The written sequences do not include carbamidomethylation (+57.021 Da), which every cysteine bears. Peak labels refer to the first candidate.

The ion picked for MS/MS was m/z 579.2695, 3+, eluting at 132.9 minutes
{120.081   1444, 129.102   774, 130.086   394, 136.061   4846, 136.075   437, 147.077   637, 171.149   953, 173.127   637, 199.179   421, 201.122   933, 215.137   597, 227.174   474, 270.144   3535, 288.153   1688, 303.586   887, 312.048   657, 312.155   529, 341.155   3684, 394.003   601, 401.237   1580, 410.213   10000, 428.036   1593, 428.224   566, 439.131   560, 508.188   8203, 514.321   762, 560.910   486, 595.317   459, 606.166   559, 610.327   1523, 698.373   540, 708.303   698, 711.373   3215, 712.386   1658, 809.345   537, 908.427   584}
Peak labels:
* 606.17 = y4
* 303.59 = y4(2+)
* 288.15 = b3 +SSL
* 401.24 = b4 +L
* 514.32 = b5 +L
* 508.19 = y4-98
* 708.30 = y6-98
* 809.35 = y7-98
* 270.14 = b3-18
* 712.39 = b7-18
* 147.08 = a2
ID: SSLLLDTVTSIPS[Phospho]S[Phospho]R
Confidence: good
Modifications: phosphorylation on S13 and phosphorylation on S14 | Elemental formula: C67H120N18O31P2 | Precursor error: +1.4 ppm | Intensity explained: 36% | Order taken from the database: S1-L3, D6-I11, P12-R15

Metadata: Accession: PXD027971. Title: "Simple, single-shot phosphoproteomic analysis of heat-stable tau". The study covers Macaca mulatta and Rattus norvegicus. Conditions of this sample: material: dorsolateral prefrontal cortex; time: 28.6 years of age; age group: aged; extract: heat-stable fraction, TiO2 phosphopeptide enrichment. The digest was prepared with trypsin. Instrument of acquisition: Q Exactive.